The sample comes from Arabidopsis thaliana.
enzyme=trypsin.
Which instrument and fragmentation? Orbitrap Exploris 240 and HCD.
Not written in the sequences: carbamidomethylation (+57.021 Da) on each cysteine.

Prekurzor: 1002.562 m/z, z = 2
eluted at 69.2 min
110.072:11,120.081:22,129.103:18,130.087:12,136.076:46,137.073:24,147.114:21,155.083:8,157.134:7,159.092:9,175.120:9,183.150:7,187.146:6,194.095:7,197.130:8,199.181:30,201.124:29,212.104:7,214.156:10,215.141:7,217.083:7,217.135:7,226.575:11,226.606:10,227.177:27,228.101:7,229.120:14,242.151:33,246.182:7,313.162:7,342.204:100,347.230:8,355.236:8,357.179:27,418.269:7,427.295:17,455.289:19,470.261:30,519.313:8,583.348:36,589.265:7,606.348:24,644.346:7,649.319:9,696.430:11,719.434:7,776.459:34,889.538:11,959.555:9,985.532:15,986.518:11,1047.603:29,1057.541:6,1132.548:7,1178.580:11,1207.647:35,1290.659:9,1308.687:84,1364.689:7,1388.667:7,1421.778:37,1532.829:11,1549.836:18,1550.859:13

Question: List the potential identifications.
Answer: LLDIQITCGTLGLSTATVK - 99%

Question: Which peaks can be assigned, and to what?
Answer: 342.204 (b3), 1308.687 (y13), 1421.778 (y14), 583.348 (b5), 1207.647 (y12), 776.459 (y8), 242.151 (int. IQ), 199.181 (a2), 470.261 (int. LDIQ), 201.124 (int. LS), 1047.603 (y11), 357.179 (int. DIQ), 227.177 (b2), 606.348 (y6), 147.114 (y1), 455.289 (b4), 1549.836 (y15), 129.103 (y1-H2O), 427.295 (a4), 229.120 (int. LD), 130.087 (y1-NH3), 889.538 (y9), 696.430 (b6), 214.156 (int. IQ-CO), 347.230 (y3), 197.130 (int. IT-H2O), 519.313 (y5), 355.236 (int. IQI), 719.434 (y7), 215.141 (int. IT), 418.269 (y4), 246.182 (y2), 187.146 (int. IT-CO)